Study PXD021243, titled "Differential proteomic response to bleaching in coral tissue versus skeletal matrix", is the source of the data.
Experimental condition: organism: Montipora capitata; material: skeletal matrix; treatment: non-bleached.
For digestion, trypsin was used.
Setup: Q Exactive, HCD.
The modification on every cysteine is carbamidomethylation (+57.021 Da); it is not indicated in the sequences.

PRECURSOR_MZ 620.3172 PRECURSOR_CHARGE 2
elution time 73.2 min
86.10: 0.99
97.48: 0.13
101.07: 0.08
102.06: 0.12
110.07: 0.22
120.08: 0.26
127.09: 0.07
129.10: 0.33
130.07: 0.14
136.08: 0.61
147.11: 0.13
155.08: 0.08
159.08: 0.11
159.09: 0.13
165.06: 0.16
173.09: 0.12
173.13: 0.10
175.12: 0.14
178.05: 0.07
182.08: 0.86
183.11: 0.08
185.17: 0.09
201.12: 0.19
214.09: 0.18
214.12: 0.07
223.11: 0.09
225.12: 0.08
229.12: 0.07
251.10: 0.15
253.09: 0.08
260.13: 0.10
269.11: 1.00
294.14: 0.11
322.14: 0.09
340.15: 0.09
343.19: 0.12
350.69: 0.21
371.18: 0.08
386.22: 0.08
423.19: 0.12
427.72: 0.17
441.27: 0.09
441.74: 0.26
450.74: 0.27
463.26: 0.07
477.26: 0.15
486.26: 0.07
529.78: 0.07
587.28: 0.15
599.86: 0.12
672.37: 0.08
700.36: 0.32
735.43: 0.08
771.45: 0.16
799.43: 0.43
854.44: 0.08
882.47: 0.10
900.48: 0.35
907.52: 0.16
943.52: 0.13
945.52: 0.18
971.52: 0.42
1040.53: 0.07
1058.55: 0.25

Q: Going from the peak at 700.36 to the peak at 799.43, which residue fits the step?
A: That is a gap of 99.07, so it matches valine (V) (residue mass 99.07).

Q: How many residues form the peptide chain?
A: The peptide is 10 residues long.

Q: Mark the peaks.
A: [(182.08, "y1"), (269.11, "y2"), (340.15, "y3"), (343.19, "b2"), (587.28, "b4"), (700.36, "b5"), (350.69, "b5++"), (799.43, "b6"), (900.48, "b7"), (450.74, "b7++"), (971.52, "b8"), (486.26, "b8++"), (1058.55, "b9"), (529.78, "b9++"), (251.10, "y2-H2O"), (322.14, "y3-H2O"), (423.19, "y4-H2O"), (735.43, "b6-CH4SO"), (882.47, "b7-H2O"), (441.74, "b7-H2O++"), (907.52, "b8-CH4SO"), (477.26, "b8-H2O++"), (1040.53, "b9-H2O"), (672.37, "a5"), (943.52, "a8"), (155.08, "int(TA-H2O)"), (159.08, "int(AS)"), (173.09, "int(TA)"), (173.13, "int(VT-CO)"), (183.11, "int(VT-H2O)"), (201.12, "int(VT)"), (260.13, "int(TAS)"), (86.10, "imm(L/I)"), (136.08, "imm(Y)"), (159.09, "imm(W)")]

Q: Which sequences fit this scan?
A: {"RWPM(ox)LVTASY": 0.98}